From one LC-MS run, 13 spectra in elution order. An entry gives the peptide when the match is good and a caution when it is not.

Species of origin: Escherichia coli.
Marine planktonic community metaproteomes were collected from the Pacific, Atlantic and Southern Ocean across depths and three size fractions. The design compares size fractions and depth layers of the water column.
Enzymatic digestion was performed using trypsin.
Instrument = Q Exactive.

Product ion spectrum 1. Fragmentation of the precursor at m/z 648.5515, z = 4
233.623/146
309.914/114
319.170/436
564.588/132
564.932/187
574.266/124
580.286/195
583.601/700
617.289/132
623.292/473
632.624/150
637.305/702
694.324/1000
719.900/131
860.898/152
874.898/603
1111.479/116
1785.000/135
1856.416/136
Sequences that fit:
- RSTSSFSC[Carbamidomethyl]LSRHGGGGGGFGGGGFGSR at M+2, highly likely
PTMs: carbamidomethylation on C8 | Chemical formula: C106H161N39O36S | Bond coverage: 7 of 26 | Observed mass: 2590.177 Da (M+2 peak)
Fragment annotation:
233.623: y4^2
319.170: y3
564.588: b17^3
580.286: y6
583.601: b18^3
632.624: b19^3
637.305: y7
694.324: y8
874.898: b18^2

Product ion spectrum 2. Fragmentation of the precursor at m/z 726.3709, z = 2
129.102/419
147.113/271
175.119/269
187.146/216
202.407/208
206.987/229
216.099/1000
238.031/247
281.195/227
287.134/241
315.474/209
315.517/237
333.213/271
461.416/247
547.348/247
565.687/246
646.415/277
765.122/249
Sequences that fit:
- TNAENEFVTIK[Carboxymethyl]K, more likely than not
Observed mass: 1450.727 Da
Fragment annotation:
129.102: y1-H2O
147.113: y1
216.099: b2
287.134: b3
333.213: y2
547.348: y4
646.415: y5

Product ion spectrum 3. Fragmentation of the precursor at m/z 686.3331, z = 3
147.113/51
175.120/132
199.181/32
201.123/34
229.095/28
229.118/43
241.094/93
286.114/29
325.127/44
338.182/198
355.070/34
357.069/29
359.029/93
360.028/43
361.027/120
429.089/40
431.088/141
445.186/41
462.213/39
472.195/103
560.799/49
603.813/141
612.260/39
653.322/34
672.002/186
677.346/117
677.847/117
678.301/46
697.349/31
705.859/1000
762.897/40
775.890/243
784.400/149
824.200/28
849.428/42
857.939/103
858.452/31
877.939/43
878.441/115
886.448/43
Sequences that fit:
- GGGGGGFR[Deamidated]GFSSGSAVVSGGSRR, about even
Observed mass: 2055.977 Da
Fragment annotation:
175.120: y1
229.095: b4
286.114: b5
325.127: b6-H2O
472.195: b7-H2O
603.813: y13^2
612.260: b15-NH3^2
677.346: y14^2
677.847: y14^2 isotope
697.349: y15-NH3^2
705.859: y15^2
775.890: y16-NH3^2
784.400: y16^2
849.428: y17-NH3^2
857.939: y17^2
877.939: y18-NH3^2
886.448: y18^2

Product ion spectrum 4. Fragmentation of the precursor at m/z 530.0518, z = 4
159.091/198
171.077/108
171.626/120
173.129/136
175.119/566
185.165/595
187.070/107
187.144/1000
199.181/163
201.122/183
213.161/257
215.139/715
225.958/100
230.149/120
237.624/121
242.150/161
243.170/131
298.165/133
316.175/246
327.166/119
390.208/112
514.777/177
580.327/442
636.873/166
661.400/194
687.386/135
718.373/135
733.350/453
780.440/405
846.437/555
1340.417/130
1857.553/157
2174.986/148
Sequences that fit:
- VLDTKWTLLQEQGTKTVR at M+1, highly likely
PTMs: none | Chemical formula: C94H158N26O29 | Bond coverage: 7 of 17 | Observed mass: 2116.178 Da (M+1 peak)
Fragment annotation:
159.091: W immonium
175.119: y1
185.165: a2
213.161: b2
514.777: y9-H2O^2
580.327: y10^2
636.873: y11^2
661.400: y6
687.386: y12^2
780.440: y13^2

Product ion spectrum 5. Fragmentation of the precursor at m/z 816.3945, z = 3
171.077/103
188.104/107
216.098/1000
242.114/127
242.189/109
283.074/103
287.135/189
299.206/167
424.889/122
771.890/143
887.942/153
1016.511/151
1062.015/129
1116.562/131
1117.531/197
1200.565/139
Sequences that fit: not identified
Observed mass: 2446.162 Da

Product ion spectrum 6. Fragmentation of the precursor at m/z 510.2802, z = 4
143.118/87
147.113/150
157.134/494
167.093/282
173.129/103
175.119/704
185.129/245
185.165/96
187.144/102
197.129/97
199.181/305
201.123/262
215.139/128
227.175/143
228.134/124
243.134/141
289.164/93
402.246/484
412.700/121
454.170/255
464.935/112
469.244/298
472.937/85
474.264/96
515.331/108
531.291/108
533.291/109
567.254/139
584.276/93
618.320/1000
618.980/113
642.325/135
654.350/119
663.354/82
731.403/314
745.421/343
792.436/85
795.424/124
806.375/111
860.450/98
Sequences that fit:
- [Carbamidomethyl]-HGDSLKEIKIEISELNR, about even
- H[Carbamidomethyl]GDSLKEIKIEISELNR, less likely
- HGD[Carbamidomethyl]SLKEIKIEISELNR, less likely
Too few site-determining ions to place the modification firmly.
Observed mass: 2037.092 Da
Fragment annotation for the first candidate:
167.093: a1
173.129: internal-SL-CO
175.119: y1
201.123: internal-SL
215.139: internal-EI-CO
228.134: internal-LN
243.134: internal-EI
289.164: y2
402.246: y3
412.700: b7^2
454.170: b4
469.244: b8^2
474.264: b12^3
531.291: y4
533.291: b9^2
567.254: b5
618.320: y5
654.350: b11^2
731.403: y6
806.375: b7-H2O
860.450: y7

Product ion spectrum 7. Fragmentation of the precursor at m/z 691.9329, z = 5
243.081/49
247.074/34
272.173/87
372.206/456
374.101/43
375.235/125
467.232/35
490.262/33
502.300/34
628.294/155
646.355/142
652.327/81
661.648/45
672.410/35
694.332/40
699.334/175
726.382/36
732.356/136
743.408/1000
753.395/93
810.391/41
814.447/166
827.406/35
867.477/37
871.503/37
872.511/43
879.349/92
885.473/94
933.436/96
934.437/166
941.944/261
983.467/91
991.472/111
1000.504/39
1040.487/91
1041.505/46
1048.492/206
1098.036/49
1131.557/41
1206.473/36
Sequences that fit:
- KNHEEEM[Oxidation]LALRGQTGGDVNVEMDAAPGVDLSR at M+1, highly likely
PTMs: oxidation on M7 | Chemical formula: C141H232N44O53S2 | Bond coverage: 13 of 31 | Observed mass: 3454.628 Da (M+1 peak)
Fragment annotation:
247.074: internal-MD
372.206: y7^2
375.235: y3
490.262: y4
628.294: b17^3
646.355: y6
699.334: b19^3
726.382: y7-NH3
732.356: b20^3
743.408: y7
814.447: y8
827.406: b14^2
867.477: y9-H2O
885.473: y9
933.436: b17-NH3^2
941.944: b17^2
983.467: y10-NH3
991.472: b18^2
1000.504: y10
1048.492: b19^2
1098.036: b20^2
1131.557: y11

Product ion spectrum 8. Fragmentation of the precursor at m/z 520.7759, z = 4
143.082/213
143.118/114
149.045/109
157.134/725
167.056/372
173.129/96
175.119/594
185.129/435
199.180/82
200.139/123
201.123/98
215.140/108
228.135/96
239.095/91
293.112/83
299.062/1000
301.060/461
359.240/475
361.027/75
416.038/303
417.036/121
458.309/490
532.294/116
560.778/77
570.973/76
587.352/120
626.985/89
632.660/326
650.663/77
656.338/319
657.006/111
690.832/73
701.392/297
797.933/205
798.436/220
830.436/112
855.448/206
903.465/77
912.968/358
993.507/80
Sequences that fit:
- LAADDFRLK[Carbamidomethyl]YENEVALR, more likely than not
Observed mass: 2079.074 Da
Fragment annotation:
143.082: internal-AA
157.134: a2
175.119: y1
185.129: b2
293.112: internal-YE
359.240: y3
458.309: y4
532.294: y12^3
587.352: y5
632.660: y15^3
656.338: y16^3
701.392: y6
797.933: y12^2
798.436: y12^2 isotope
830.436: y7
855.448: y13^2
912.968: y14^2
993.507: y8

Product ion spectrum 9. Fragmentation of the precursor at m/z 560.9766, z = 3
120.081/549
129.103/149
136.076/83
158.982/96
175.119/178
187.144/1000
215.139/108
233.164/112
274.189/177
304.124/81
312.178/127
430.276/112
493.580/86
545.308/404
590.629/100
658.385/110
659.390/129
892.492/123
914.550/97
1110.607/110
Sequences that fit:
- TLNNKFASFIDK[Formyl]VR, highly likely
PTMs: formylation on K12 | Chemical formula: C76H121N21O22 | Bond coverage: 8 of 13 | Observed mass: 1679.908 Da
Fragment annotation:
120.081: F immonium
175.119: y1
187.144: a2
215.139: b2
274.189: y2
430.276: y3
545.308: y4
658.385: y5
892.492: y7
1110.607: y9

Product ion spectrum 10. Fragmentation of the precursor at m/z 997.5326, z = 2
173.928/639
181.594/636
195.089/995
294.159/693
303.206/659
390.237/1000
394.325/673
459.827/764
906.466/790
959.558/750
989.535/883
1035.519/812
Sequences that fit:
- HGVQELEIELQSQLSK[Formyl]K, less likely
Observed mass: 1993.051 Da
Fragment annotation:
195.089: b2
294.159: b3
303.206: y2
390.237: y3
906.466: b8
959.558: y8
1035.519: b9

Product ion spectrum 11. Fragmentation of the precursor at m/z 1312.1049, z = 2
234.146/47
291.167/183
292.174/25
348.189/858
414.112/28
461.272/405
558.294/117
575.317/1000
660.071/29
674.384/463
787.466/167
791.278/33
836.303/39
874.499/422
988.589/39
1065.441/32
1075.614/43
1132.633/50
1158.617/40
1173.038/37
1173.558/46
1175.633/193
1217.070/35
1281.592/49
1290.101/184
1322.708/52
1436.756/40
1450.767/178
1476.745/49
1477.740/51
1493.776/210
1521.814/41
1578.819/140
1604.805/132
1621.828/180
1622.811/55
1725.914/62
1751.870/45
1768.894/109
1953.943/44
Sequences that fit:
- FSSC[Carbamidomethyl]GGGGGSFGAGGGFGSRSLVN[Deamidated]LGGSK at M+1, highly likely
PTMs: carbamidomethylation on C4 and deamidation on N24 | Chemical formula: C110H168N34O39S | Bond coverage: 10 of 28 | Observed mass: 2622.195 Da (M+1 peak)
Fragment annotation:
234.146: y2
291.167: y3
348.189: y4
461.272: y5
558.294: y6-H2O
836.303: b10-H2O
1158.617: y12-NH3
1175.633: y12
1322.708: y13
1436.756: y15
1476.745: y16-NH3
1477.740: y16-NH3 isotope
1493.776: y16
1604.805: y18-NH3
1621.828: y18
1751.870: y19-NH3
1768.894: y19

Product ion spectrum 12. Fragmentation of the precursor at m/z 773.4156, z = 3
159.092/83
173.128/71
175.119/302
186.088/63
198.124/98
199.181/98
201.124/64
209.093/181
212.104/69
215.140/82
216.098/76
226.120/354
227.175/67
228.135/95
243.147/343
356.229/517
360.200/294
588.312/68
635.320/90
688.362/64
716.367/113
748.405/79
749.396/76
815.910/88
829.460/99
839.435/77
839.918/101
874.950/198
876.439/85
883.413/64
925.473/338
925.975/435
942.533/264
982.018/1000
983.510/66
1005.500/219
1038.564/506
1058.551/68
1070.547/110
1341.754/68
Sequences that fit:
- NKILTATVDNANVLLQIDNAR and a sodium ion in place of a proton (+21.982 Da), position not fixed by the fragments, highly likely
Observed mass: 2317.225 Da
Fragment annotation:
173.128: internal-TV-CO
175.119: y1
186.088: internal-NA
199.181: internal-IL-CO
201.124: internal-TV
215.140: internal-LT
226.120: b2-NH3
227.175: internal-IL
243.147: b2
356.229: b3
360.200: y3
588.312: y5
716.367: y6
829.460: y7
839.435: y15^2
874.950: y16^2
925.473: y17^2
925.975: y17^2 isotope
942.533: y8
982.018: y18^2
1038.564: y19^2

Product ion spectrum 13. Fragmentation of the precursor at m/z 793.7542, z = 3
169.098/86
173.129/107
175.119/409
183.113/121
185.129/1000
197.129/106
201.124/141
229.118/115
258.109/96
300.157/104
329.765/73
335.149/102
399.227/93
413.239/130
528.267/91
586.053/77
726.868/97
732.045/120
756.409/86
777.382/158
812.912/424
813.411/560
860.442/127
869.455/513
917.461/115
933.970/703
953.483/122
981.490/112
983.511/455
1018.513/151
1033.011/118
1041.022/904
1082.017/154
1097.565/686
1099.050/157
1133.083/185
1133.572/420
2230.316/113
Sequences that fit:
- LALDVEIATYRKLLEGEEC[Carbamidomethyl]R at M+1, almost certain
PTMs: carbamidomethylation on C19 | Chemical formula: C103H172N28O34S | Bond coverage: 11 of 19 | Observed mass: 2378.241 Da (M+1 peak)
Fragment annotation:
175.119: y1
185.129: b2
201.124: internal-LD-CO
229.118: internal-LD
300.157: internal-ALD
335.149: y2
399.227: internal-ALDV
413.239: b4
726.868: y11^2
732.045: y18^3
812.912: y13^2
813.411: y13^2 isotope
860.442: y14-H2O^2
869.455: y14^2
933.970: y15^2
983.511: y16^2
1041.022: y17^2
1097.565: y18^2
1133.083: y19^2
1133.572: y9